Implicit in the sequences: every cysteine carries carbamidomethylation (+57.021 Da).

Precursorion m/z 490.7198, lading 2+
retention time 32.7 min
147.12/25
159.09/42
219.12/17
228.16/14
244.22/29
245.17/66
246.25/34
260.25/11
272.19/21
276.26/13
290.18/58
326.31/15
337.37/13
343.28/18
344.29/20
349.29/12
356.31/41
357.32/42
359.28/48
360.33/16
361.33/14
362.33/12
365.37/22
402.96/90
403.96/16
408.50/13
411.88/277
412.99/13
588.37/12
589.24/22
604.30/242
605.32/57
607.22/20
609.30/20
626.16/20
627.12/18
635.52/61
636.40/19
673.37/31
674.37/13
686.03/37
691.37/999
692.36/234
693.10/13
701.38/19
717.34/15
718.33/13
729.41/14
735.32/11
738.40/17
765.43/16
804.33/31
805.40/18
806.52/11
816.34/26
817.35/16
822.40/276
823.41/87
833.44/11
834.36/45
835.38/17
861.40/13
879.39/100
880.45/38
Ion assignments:
- 147.12: y1
- 159.09: b2
- 245.17: y4²⁺
- 246.25: y2
- 272.19: b3-H2O
- 290.18: b3
- 356.31: y3-H2O
- 357.32: y3-NH3
- 359.28: b4-H2O
- 360.33: b4-H2O 13C
- 402.96: y7-H2O²⁺
- 411.88: y7²⁺
- 589.24: b6-H2O
- 604.30: y5
- 605.32: y5 13C
- 673.37: y6-H2O
- 691.37: y6
- 692.36: y6 13C
- 804.33: y7-H2O
- 816.34: b8-H2O
- 822.40: y7
- 823.41: y7 13C
- 834.36: b8
- 835.38: b8 13C
- 879.39: y8
- 880.45: y8 13C
Interpretation: TGMSDDQVK
P(correct): 0.99
PTMs: none
Chemical formula: C38H65N11O17S
Mass error: -3.1 ppm
Intensity explained: 82%
Cleavages seen: 7 of 8
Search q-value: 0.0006
From protein: Uncharacterized protein (B9G79_13795, A0A1Z3NAU5)
Measured neutral mass: 979.425 Da

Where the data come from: Conditions of this sample: organism: Bdellovibrio bacteriovorus; material: cells; extract: sucrose gradient top fraction (soluble cytosolic proteins); method: LTQ Orbitrap Velos, CID, 120 min stepped gradient. Peptides were produced with trypsin as the protease. Spectra were acquired by CID fragmentation. Fragments were measured at unit resolution, so match them within 0.5 m/z.